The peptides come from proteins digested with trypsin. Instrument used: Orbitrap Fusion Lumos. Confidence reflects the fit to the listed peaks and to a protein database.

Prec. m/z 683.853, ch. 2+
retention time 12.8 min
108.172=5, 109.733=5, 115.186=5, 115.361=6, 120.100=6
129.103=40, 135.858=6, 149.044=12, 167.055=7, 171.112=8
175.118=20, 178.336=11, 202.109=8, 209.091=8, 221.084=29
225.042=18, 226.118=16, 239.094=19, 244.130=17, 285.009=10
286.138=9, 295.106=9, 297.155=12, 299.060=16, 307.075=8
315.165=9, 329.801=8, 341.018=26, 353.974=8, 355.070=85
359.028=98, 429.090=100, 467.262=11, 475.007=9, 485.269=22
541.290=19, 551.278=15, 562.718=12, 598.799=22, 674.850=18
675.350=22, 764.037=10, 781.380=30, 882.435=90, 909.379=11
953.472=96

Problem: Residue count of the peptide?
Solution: Number of residues: 13.

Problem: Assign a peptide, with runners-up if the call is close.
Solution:
1. VADKATVMSTSTR | secure, 99%

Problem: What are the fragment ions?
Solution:
y1 175.12
y5 551.28
y7 781.38
y8 882.44
y9 953.47
y10++ 541.29
y11++ 598.80
b2 171.11
b3 286.14
b5 485.27
b5-H2O 467.26
prec-H2O++ 674.85
internal ADK 315.17
prec-H2O++ isotope 675.35

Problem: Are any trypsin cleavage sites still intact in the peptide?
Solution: Missed sites: 1, after K4.